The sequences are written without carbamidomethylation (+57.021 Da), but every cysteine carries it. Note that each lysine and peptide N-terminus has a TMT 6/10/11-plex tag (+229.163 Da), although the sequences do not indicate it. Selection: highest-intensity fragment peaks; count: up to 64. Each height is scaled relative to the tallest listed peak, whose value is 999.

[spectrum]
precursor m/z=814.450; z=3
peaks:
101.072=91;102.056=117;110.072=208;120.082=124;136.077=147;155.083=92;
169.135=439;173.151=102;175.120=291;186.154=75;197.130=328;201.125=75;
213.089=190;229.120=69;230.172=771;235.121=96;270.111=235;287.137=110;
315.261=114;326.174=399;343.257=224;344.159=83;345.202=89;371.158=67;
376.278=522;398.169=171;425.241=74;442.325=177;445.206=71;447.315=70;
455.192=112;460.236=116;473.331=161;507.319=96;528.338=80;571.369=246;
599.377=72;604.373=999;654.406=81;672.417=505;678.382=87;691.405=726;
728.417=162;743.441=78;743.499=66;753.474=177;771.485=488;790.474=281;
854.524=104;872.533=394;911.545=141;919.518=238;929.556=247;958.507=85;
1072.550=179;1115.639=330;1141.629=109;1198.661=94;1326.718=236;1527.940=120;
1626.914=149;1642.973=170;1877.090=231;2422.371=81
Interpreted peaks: 376.278 is y1 | 507.319 is y2 | 604.373 is y3 | 691.405 is y4 | 790.474 is y5 | 919.518 is y6 | 1115.639 is y8 | 343.257 is b1 | 442.325 is b2 | 571.369 is b3 | 672.417 is b4 | 771.485 is b5 | 872.533 is b6 | 929.556 is b7 | 1141.629 is b9 | 1198.661 is b10 | 1326.718 is b11 | 654.406 is b4-H2O | 753.474 is b5-H2O | 854.524 is b6-H2O | 911.545 is b7-H2O | 315.261 is a1 | 155.083 is int(GP) | 169.135 is int(PV-CO) | 197.130 is int(PV) | 201.125 is int(TV) | 213.089 is int(PD) | 229.120 is int(VE) | 270.111 is int(GPD) | 326.174 is int(PVE) | 371.158 is int(TGPD) | 398.169 is int(PDGQ) | 425.241 is int(PVEV) | 101.072 is immonium Q | 102.056 is immonium E | 230.172 is intact tag
Best candidate: IVETVTGPDGQPVEVSPMK [99%]
Modified residues: only the fixed ones
Molecular formula: C102[13C]8H183N23[15N]2O34S
Calculated mass: 2440.3289 Da
Cleavages seen: 16 of 18
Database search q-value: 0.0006
Species: Cupriavidus necator
Precursor neutral mass: 2440.328 Da
Residues whose order the peaks leave open: P8-D9, P12-V13

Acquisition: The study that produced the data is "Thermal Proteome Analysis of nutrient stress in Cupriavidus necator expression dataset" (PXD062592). This sample is of Cupriavidus necator H16 origin. Sample details: strain: H16; material: cells. The digesting enzyme was trypsin. The mass spectrometer was Q Exactive. Fragment m/z values are singly charged equivalents where a charge could be assigned, and as recorded otherwise.